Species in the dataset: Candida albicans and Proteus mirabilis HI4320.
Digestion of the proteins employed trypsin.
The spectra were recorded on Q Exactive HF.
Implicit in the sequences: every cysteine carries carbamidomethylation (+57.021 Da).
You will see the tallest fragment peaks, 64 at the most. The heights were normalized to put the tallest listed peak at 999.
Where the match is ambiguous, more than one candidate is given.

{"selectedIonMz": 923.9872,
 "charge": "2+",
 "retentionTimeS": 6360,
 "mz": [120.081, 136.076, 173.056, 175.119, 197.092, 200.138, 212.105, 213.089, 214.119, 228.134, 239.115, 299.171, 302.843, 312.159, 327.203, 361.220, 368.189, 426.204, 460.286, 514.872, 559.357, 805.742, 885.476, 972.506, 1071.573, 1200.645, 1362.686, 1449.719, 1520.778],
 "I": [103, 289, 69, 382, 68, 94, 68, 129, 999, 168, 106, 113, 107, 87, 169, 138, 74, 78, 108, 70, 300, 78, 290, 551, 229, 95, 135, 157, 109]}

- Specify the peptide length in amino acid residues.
  Number of residues: 17.

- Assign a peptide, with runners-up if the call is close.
  VNIASYQVSPNDVVSVR
Confidence in the match: very strong, 99%

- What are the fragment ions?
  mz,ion
214.119,b2
972.506,y9
175.119,y1
559.357,y5
885.476,y8
136.076,imm. Y
1071.573,y10
327.203,b3
228.134,int. NI
1449.719,y13
361.220,y3
1362.686,y12
299.171,int. NIA
1520.778,y14
460.286,y4
200.138,int. NI-28
197.092,b2-17

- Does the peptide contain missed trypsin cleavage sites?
  Missed sites: 0.

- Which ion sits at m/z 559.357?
  Identity of m/z 559.357: y5 - the last 5 residues (VVSVR), charge 1+.

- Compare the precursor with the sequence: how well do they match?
  Using the theoretical m/z of 923.9865, one obtains an error of +0.7 ppm.